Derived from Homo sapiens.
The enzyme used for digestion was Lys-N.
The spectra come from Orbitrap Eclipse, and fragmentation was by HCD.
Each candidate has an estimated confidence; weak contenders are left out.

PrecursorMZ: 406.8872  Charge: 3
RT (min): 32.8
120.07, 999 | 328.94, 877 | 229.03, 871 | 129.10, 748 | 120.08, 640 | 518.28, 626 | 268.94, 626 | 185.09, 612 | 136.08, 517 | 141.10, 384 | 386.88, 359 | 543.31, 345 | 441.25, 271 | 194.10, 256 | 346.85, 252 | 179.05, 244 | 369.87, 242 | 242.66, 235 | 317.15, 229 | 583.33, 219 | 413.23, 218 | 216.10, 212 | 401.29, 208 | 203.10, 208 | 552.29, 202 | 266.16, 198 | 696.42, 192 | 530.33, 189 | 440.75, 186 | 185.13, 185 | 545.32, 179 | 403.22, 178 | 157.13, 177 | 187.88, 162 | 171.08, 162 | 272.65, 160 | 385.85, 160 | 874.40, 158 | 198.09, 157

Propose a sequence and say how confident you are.
KHFVALSTNTT
Assignment confidence: confident

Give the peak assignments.
y(1) at 120.07 | F immonium at 120.08 | y(2)-H2O at 203.10 | b(2) at 266.16 | y(3)-H2O at 317.15 | b(3) at 413.23 | b(5) at 583.33 | b(6) at 696.42

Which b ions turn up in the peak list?
b2, b3, b5 and b6.

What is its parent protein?
Glucose-6-phosphate isomerase (GPI, P06744), residues 241 to 251.